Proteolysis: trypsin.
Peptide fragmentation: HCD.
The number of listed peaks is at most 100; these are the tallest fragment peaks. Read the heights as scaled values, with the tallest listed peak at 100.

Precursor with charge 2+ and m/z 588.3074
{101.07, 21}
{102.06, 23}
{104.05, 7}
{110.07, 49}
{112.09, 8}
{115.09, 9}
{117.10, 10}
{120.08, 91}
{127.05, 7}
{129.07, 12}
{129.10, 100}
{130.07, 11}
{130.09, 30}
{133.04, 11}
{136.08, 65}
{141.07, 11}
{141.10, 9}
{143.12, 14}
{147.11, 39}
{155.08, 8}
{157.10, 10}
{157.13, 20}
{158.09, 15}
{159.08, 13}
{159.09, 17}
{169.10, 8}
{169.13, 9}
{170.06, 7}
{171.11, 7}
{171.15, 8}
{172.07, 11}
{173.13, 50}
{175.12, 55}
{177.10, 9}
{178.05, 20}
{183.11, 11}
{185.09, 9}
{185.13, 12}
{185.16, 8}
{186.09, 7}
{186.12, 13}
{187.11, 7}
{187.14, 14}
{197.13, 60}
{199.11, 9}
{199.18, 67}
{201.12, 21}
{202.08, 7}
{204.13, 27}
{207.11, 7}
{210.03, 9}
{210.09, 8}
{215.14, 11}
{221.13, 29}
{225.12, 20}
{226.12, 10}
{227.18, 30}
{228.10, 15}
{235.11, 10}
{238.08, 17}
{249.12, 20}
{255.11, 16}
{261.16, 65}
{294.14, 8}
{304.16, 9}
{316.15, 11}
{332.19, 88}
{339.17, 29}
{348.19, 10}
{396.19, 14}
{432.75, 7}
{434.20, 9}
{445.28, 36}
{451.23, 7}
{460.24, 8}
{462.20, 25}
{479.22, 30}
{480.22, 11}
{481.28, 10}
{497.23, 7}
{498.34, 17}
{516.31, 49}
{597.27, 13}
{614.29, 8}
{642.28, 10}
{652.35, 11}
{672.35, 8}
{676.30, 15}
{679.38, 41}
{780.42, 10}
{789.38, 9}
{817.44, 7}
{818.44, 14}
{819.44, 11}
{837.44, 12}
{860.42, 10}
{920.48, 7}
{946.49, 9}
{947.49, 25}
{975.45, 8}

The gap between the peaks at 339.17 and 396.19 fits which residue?
The gap amounts to 57.02; the matching residue is glycine (G) at residue mass 57.02.

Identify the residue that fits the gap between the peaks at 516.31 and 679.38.
gap=163.07; residue=tyrosine (Y); residue mass=163.06

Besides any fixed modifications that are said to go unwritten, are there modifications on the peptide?
Yes. Reportable: cyclisation to pyroglutamate on the N-terminus.

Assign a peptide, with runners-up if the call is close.
(-17.03)-QLNGTYAIAGGK [0.99]

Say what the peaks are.
imm Q 101.07; y1-H2O 129.10; y1-NH3 130.09; imm Y 136.08; y1 147.11; internal AGG 186.09; y2-H2O 186.12; y2-NH3 187.11; a2 197.13; y2 204.13; b2-H2O 207.11; b2 225.12; y3 261.16; y4 332.19; b3 339.17; internal YAI 348.19; b4 396.19; y5 445.28; b5-H2O 479.22; b5 497.23; y6 516.31; b6-H2O 642.28; y7 679.38; y8 780.42; y9-H2O 819.44; y9 837.44

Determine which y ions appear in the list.
y1, y2, y3, y4, y5, y6, y7, y8 and y9.

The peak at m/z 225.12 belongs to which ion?
The ion at m/z 225.12 is b2, corresponding to the first 2 residues (QL), charge 1+.